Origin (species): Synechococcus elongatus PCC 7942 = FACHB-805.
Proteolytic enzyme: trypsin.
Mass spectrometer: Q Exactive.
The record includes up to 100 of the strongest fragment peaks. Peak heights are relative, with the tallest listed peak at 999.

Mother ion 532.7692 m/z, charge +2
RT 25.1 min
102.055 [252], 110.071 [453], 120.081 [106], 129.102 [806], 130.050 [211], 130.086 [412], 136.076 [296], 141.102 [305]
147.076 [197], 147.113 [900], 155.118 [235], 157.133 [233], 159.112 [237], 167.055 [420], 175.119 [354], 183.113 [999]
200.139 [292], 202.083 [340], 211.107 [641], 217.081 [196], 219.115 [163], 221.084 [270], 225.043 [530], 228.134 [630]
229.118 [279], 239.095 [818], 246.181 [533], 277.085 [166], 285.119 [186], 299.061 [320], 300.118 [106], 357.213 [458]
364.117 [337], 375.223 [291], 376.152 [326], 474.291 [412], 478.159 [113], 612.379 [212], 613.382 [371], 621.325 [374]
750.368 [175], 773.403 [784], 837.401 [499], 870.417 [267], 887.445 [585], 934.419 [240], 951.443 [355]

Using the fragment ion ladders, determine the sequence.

The precursor's neutral mass is 1063.524 Da, given m/z 532.7692 and charge 2+.

The y series is read from the C-terminus and starts from water plus a proton (19.018):
y1 147.113: +128.095 = K
y2 246.181: +99.068 = V
y3 375.223: +129.042 = E
y4 474.291: +99.068 = V
y5 621.325: +147.034 = M(+15.99)
y6 750.368: +129.043 = E
y7 837.401: +87.033 = S
y8 951.443: +114.042 = N
Last y ion to MH+: 113.09 = L/I

The match is the peptide INSEM(ox)VEVK. Its calculated mass is 1063.522 Da. Caveat: nothing in these steps tells L from I.

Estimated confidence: 99%
Labelled peaks: 147.11: y1; 246.18: y2; 375.22: y3; 474.29: y4; 621.33: y5; 750.37: y6; 837.40: y7; 951.44: y8; 228.13: b2; 129.10: y1-H2O; 130.09: y1-NH3; 357.21: y3-H2O; 773.40: y7-CH4SO; 887.45: y8-CH4SO; 934.42: y8-NH3; 211.11: b2-NH3; 200.14: a2; 364.12: SEM(ox) internal; 376.15: EM(ox)V internal; 478.16: NSEM(ox) internal; 102.06: imm(E)